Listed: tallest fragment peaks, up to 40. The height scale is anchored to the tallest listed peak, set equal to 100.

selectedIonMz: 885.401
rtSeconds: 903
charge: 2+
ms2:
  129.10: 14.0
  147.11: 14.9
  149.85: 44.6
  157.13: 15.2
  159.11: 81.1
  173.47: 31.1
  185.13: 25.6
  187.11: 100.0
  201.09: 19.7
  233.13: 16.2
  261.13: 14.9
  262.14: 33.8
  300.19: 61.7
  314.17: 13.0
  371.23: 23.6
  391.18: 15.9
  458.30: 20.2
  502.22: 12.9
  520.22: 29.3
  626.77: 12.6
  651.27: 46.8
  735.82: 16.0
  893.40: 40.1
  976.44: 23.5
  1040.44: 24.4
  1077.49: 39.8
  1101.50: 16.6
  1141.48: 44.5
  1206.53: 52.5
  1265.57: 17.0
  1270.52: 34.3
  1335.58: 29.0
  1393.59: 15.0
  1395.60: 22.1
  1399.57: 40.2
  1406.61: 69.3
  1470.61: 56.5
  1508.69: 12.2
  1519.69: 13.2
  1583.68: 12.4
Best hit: SVIAEETM(+15.99)K(+114.04)MEEDK
P(correct): 99%
PTMs: oxidation on M8 and a diglycine remnant of ubiquitin on K9
Chemical formula: C71H120N18O30S2
Calculated mass: 1768.7859 Da
Cleavages seen: 12 of 13
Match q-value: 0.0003
From protein: Solute carrier organic anion transporter family member 2A1 (Slco2a1, Q9EPT5)
Identified fragments:
m/z 129.10: y1-18
m/z 147.11: y1
m/z 157.13: int IA-28
m/z 159.11: a2
m/z 185.13: int IA
m/z 187.11: b2
m/z 201.09: int AE
m/z 262.14: y2
m/z 300.19: b3
m/z 314.17: int IAE
m/z 371.23: b4
m/z 391.18: y3
m/z 502.22: y4-18
m/z 520.22: y4
m/z 626.77: y9-18(2+)
m/z 651.27: y5
m/z 893.40: y6
m/z 976.44: y7-64
m/z 1040.44: y7
m/z 1077.49: y8-64
m/z 1141.48: y8
m/z 1206.53: y9-64
m/z 1270.52: y9
m/z 1335.58: y10-64
m/z 1399.57: y10
m/z 1406.61: y11-64
m/z 1470.61: y11
m/z 1519.69: y12-64
m/z 1583.68: y12

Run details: Species: Mus musculus. The sample: material: liver tissue; health: hepatocellular carcinoma. Proteins were subjected to digestion with trypsin. Fragmentation by HCD; spectra measured on Orbitrap Fusion.